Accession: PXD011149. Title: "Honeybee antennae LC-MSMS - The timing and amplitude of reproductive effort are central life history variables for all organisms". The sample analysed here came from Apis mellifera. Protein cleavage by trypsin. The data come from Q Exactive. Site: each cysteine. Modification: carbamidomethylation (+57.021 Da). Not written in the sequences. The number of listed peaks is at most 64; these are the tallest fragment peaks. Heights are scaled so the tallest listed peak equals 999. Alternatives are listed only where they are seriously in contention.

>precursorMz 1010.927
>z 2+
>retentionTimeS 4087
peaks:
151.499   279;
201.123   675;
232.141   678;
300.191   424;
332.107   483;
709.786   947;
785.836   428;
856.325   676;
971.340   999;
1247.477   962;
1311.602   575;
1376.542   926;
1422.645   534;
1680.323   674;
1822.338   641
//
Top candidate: LSSEDIEYIDSFDCN[+0.9840]GR
How sure: fairly high, 90%
Next best: -
Modified residues: deamidation on N15; Calculated monoisotopic mass: 2019.8368 Da; Explained intensity: 45%; Bond coverage: 5 of 16; Source protein: Aldose reductase (551968, A0A7M7RB96); Protein's organism: Apis mellifera; Order taken from the database: L1-S2, S3-I6, E7-I9, S11-N15, G16-R17
Peak annotations: 201.123 b2, 232.141 y2, 332.107 int. SED, 856.325 y7, 971.340 y8, 1376.542 y11